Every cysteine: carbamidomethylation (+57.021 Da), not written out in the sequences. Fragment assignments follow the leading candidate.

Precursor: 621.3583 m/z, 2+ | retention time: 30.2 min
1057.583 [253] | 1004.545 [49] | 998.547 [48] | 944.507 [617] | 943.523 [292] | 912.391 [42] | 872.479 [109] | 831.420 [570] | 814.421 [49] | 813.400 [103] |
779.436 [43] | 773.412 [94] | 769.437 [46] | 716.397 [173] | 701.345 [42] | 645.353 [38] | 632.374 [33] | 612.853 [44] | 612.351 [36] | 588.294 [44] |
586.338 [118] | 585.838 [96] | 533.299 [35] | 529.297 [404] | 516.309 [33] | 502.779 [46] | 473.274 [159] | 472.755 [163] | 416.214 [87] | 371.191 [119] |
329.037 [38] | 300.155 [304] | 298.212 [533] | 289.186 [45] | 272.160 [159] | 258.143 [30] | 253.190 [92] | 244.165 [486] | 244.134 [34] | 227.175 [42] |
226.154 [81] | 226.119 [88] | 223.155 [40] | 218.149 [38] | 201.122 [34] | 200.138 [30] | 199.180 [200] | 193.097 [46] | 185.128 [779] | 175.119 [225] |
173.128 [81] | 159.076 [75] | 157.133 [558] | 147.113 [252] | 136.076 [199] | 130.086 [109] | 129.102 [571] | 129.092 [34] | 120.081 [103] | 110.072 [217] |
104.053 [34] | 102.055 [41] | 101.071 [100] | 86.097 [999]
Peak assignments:
147.113 → y1 +K
244.165 → y2 +P
473.274 → y4 +QT
588.294 → y5 +D
716.397 → y6 +K
831.420 → y7 +D
416.214 → y7^2
944.507 → y8 +I
472.755 → y8^2
1057.583 → y9 +L
529.297 → y9^2
585.838 → y10^2 +L
185.128 → b2 +AL
298.212 → b3 +L
769.437 → b7
998.547 → b9 +QT
129.102 → y1-18
130.086 → y1-17
226.154 → y2-18
813.400 → y7-18
157.133 → a2
612.351 → parent-18^2
612.853 → parent-17^2
199.180 → internal LL-28
227.175 → internal LL
86.097 → imm L/I
101.071 → imm Q
586.338 → y10^2 M+1
Suggested sequence: ALLIDKDQTPK (confidence 0.99)
Modified residues: none
Intensity explained: 72%
From protein: 3-hydroxyisobutyryl-CoA hydrolase, mitochondrial (A0A7M7QK53)
Species: Nasonia vitripennis
Order taken from the database: Q8-T9

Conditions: Taxonomy: Nasonia vitripennis. Digestion of the proteins employed trypsin. These spectra were measured on Q Exactive HF.